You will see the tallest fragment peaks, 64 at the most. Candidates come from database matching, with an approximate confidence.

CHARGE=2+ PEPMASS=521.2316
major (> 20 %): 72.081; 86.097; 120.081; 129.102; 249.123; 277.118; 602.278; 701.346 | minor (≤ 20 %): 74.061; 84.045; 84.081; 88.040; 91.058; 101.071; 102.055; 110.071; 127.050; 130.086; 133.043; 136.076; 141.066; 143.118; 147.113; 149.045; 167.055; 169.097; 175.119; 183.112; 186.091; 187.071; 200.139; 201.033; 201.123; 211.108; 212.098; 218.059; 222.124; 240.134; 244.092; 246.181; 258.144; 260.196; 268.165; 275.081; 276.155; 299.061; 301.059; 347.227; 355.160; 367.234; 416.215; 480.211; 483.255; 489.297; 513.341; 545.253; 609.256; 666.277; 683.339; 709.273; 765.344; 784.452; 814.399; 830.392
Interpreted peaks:
- y1, 147.11
- y2, 276.16
- y4, 480.21
- y5, 609.26
- y6, 666.28
- y7, 765.34
- b2, 277.12
- y1-H2O, 129.10
- y1-NH3, 130.09
- y2-H2O, 258.14
- y4-CH4SO, 416.22
- y5-CH4SO, 545.25
- y6-CH4SO, 602.28
- y7-CH4SO, 701.35
- y8-CH4SO, 830.39
- a2, 249.12
- int. GE, 187.07
- int. GEG, 244.09
- imm V, 72.08
- imm E-H2O, 84.05
- imm K-NH3, 84.08
- imm E, 102.06
- imm F, 120.08
Match: FEVGEGM[Oxidation]EK
Reliability: secure
Modified residues: oxidation on M7
Molecular formula: C44H68N10O17S
Monoisotopic mass: 1040.4485 Da
Mass error: +0.2 ppm
Share of listed intensity explained: 70%
Bond coverage: 6 of 8
Observed mass: 1040.449 Da
Stretches of unproven order: F1-E2, G6-M7

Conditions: Recorded for this sample: organism: human gut metagenome; material: feces. Protein digestion was performed with trypsin. The measurements were made on Q Exactive HF.